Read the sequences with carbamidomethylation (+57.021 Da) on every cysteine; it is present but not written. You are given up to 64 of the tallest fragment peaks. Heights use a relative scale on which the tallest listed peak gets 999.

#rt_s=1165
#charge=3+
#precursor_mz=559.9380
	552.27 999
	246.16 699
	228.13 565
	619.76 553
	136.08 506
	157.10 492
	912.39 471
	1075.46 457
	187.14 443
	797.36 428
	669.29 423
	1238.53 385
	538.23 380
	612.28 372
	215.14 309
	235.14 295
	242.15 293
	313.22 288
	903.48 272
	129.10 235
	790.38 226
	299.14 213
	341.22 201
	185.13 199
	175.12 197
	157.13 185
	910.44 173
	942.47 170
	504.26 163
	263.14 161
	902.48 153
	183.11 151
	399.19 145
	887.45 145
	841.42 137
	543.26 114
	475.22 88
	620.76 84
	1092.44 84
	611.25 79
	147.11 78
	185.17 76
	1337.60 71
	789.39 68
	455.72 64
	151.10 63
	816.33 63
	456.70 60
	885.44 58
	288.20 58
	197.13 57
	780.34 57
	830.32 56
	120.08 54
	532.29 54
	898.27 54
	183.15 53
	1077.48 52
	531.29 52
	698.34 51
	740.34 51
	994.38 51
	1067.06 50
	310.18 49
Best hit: VGAIVYYDGQHNDAR [very strong, 99%]
Modified residues: none; Chemical formula: C73H108N22O24; Precursor error: +0.9 ppm; Species: Homo sapiens; Precursor neutral mass: 1676.792 Da; Residues whose order the peaks leave open: V1-G2, N12-D13
Matched peaks:
175.12 y1
246.16 y2
475.22 y4
612.28 y5
740.34 y6
797.36 y7
399.19 y7^2
912.39 y8
456.70 y8^2
1075.46 y9
538.23 y9^2
1238.53 y10
619.76 y10^2
1337.60 y11
669.29 y11^2
157.10 b2
228.13 b3
341.22 b4
780.34 y7-NH3
611.25 y10-NH3^2
129.10 a2
313.22 a4
157.13 int. AI-CO
185.13 int. AI
235.14 int. VY-CO
242.15 int. GAI
263.14 int. VY
136.08 imm. Y

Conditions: This sample is of Homo sapiens origin. The sample: run type: fraction series; strain: Hep3B; material: cells; health: hepatocellular carcinoma; method: Q Exactive, data-dependent LC-MS/MS; fraction: fraction 1. The fragmentation method was HCD.